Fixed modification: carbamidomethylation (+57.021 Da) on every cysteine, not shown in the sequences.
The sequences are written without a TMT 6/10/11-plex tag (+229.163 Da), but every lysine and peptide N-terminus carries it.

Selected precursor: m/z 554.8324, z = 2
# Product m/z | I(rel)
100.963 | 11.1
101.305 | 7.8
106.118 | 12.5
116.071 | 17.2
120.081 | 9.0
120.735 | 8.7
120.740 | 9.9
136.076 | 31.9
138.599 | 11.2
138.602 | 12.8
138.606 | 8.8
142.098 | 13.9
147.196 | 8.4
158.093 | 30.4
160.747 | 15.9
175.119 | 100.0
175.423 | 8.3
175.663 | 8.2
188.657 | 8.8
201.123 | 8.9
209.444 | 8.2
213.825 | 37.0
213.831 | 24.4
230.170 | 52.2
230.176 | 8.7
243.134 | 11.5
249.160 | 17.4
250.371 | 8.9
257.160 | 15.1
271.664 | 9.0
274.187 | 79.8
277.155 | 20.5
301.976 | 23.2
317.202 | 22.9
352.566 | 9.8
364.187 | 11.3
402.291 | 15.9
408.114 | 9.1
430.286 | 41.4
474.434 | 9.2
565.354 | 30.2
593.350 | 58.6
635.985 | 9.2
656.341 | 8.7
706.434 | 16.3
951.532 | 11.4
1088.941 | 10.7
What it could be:
  SLYIEVR (firm)
PTMs: only the fixed ones
Elemental formula: C48[13C]4H86N11[15N]O14
Calculated mass: 1107.6491 Da
Mass error: +1.0 ppm
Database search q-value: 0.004
Neutral mass: 1107.650 Da
Fragment ions: y1 175.12 | y2 274.19 | b1 317.20 | b2 430.29 | b3 593.35 | b4 706.43 | y1-NH3 158.09 | y2-NH3 257.16 | a2 402.29 | a3 565.35 | internal IE 243.13 | internal LY-CO 249.16 | internal LY 277.16 | imm Y 136.08 | whole tag 230.17

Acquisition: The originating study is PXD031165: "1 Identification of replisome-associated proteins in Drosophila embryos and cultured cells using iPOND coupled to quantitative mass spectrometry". Derived from Drosophila melanogaster. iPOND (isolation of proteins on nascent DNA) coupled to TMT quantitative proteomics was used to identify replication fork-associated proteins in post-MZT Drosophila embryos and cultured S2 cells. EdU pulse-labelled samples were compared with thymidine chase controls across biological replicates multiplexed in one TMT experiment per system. Sample conditions: material: whole embryos; time: 3-5 h after egg laying (post-MZT); extract: iPOND streptavidin pull-down of EdU-labelled nascent chromatin; multiplexed conditions: EdU pulse and thymidine chase replicates. The protein sample was treated with trypsin for digestion. Frag. method: HCD.